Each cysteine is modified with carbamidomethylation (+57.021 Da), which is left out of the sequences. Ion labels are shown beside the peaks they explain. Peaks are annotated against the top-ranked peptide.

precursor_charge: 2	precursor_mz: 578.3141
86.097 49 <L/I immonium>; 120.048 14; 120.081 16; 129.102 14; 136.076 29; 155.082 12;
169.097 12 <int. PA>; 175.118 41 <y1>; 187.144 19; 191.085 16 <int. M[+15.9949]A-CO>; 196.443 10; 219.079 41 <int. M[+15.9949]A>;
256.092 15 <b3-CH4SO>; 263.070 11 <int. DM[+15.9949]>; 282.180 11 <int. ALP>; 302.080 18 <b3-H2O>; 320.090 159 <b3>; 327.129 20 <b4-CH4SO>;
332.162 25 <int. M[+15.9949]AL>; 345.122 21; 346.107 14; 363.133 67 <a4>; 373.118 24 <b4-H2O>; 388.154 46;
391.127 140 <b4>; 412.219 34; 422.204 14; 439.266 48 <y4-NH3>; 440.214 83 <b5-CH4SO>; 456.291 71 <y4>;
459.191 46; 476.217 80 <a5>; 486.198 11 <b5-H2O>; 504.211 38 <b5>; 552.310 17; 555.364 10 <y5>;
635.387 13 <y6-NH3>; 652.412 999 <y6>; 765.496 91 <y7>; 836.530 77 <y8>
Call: GDM[+15.9949]ALPVPALR
Conf.: 99%
Formula: C50H86N14O15S
Calculated monoisotopic mass: 1154.6118 Da
Precursor error: +1.6 ppm
Intensity explained: 88%
Backbone bonds with an ion: 6 of 10
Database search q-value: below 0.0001
Taxon: Sordaria macrospora
Measured neutral mass: 1154.614 Da
Order taken from the database: G1-M3, P8-L10

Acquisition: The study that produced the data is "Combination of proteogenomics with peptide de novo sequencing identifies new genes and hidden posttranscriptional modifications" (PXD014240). organism=Sordaria macrospora. Sample conditions: strain: R19027 (wild type); genotype: wild type; genome: PRJNA391581; material: mycelium; time: 7 days; medium: BMM liquid medium; method: trypsin digestion, pH 8. Protease: trypsin.